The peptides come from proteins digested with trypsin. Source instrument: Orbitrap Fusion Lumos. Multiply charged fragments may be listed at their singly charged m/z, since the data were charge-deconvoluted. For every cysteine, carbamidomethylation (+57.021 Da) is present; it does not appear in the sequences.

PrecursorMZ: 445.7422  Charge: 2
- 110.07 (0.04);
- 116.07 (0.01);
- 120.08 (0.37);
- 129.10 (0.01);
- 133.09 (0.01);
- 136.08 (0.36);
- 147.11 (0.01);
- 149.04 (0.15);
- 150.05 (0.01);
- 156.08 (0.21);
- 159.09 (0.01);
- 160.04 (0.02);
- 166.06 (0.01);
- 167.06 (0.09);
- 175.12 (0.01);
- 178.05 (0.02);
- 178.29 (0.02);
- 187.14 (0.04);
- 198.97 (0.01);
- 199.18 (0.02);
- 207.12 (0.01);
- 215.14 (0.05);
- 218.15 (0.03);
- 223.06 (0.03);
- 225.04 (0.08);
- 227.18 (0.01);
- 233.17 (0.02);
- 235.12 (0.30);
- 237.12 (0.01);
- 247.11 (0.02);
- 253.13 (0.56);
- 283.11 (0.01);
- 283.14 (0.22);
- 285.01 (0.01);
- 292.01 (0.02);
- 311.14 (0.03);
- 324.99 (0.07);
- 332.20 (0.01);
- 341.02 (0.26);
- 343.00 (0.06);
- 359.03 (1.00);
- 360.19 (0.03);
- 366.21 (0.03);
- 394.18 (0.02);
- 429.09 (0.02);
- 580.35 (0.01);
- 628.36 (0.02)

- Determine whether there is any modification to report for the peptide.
  No, nothing to report.

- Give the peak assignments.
  110.07 immonium H | 120.08 immonium F | 136.08 immonium Y | 156.08 y1 | 187.14 int. TL-CO | 199.18 int. LI-CO | 215.14 int. TL | 227.18 int. LI | 235.12 y2-H2O | 253.13 y2 | 283.14 a2 | 311.14 b2 | 366.21 y3 | 394.18 b3-H2O | 580.35 y5

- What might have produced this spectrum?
  1. FYTLIPH, probability 85%
2. another sequence or form, probability 15%

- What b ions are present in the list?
  b2.

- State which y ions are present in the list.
  y1, y2, y3 and y5.

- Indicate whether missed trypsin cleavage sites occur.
  None.

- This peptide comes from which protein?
  Poly [ADP-ribose] polymerase 1 (Parp1, P11103), residues 735 to 741.